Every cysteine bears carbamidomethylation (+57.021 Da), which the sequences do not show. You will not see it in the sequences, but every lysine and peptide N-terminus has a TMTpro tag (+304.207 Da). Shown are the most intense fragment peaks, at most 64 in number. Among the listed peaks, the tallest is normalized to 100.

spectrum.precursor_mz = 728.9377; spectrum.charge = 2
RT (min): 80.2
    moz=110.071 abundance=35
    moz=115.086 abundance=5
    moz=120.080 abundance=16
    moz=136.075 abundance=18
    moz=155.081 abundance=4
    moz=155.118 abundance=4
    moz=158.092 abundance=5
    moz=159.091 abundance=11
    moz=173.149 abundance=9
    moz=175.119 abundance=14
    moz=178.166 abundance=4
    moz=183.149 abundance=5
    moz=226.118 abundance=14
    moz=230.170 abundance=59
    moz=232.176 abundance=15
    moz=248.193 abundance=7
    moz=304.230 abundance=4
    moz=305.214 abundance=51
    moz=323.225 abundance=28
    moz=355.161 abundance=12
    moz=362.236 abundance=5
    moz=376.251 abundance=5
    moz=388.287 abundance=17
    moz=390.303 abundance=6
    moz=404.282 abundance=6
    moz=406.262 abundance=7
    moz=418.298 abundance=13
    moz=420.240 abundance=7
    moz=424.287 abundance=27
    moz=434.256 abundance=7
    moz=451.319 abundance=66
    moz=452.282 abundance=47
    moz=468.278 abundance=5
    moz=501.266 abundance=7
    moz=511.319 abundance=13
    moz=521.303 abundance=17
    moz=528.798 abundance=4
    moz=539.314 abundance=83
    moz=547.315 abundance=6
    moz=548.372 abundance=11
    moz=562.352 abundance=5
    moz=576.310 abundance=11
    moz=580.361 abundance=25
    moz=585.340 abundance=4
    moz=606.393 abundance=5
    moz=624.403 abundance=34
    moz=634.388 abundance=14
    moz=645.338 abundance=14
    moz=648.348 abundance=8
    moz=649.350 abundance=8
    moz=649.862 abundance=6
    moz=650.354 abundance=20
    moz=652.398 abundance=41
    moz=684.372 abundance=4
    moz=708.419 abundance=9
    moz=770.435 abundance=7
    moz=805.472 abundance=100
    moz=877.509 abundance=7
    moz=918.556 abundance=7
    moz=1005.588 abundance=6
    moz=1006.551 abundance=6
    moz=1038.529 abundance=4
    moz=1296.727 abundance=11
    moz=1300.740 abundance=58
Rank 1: FSLPQEK
Match confidence: 0.99
Monoisotopic mass: 1455.8583 Da
Backbone bonds with an ion: 6 of 6
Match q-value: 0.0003
From protein: Nuclear pore complex protein Nup133 (Nup133, Q8R0G9)
Taxon: Mus musculus
Ions assigned:
  451.319 y1 +K
  580.361 y2 +E
  708.419 y3 +Q
  805.472 y4 +P
  918.556 y5 +L
  1005.588 y6 +S
  452.282 b1 +F
  539.314 b2 +S
  652.398 b3 +L
  877.509 b5 +PQ
  1006.551 b6 +E
  562.352 y2-18
  521.303 b2-18
  634.388 b3-18
  424.287 a1
  511.319 a2
  624.403 a3
  226.118 internal PQ
  355.161 internal PQE
  120.080 imm F
  305.214 whole tag

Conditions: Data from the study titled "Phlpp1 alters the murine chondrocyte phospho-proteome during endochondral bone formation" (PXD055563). The sample derives from Mus musculus. Experimental condition: material: chondrocytes; extract: total protein (unenriched); fraction: 01. Enzyme: trypsin. The spectra were recorded on Orbitrap Fusion Lumos.